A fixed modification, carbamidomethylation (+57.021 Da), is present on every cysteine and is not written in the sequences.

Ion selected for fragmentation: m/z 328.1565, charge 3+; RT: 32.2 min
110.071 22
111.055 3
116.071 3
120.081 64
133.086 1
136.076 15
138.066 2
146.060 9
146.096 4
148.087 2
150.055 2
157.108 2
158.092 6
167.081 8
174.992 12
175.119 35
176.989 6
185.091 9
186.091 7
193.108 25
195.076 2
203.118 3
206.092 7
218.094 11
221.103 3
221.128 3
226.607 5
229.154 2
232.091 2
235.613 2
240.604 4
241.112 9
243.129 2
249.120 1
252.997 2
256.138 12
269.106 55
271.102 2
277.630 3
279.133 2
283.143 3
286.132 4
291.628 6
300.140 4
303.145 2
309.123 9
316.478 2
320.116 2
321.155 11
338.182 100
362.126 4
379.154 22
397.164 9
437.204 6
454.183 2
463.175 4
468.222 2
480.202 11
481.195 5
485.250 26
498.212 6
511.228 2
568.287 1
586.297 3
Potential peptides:
- HMQTFYR, very strong
Mods: none | Theoretical neutral mass: 981.4491 Da | Precursor error: -1.4 ppm | Intensity explained: 66% | From protein: Lariat debranching enzyme (DBR1, Q9UK59) | Precursor neutral mass: 981.448 Da | Order not shown by the fragments: H1-M2
Peak identities: 110.071 is Imm-H, 120.081 is Imm-F, 136.076 is Imm-Y, 157.108 is y1-18, 158.092 is y1-17, 175.119 is y1, 240.604 is b4-18^2, 241.112 is a2, 243.129 is y3^2, 269.106 is b2, 321.155 is y2-17, 338.182 is y2, 379.154 is b3-18, 397.164 is b3, 468.222 is y3-17, 480.202 is b4-18, 485.250 is y3, 498.212 is b4, 568.287 is y4-18, 586.297 is y4

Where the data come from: The biological material was derived from Homo sapiens. Digestion enzyme: trypsin. Note that fragmentation was by HCD.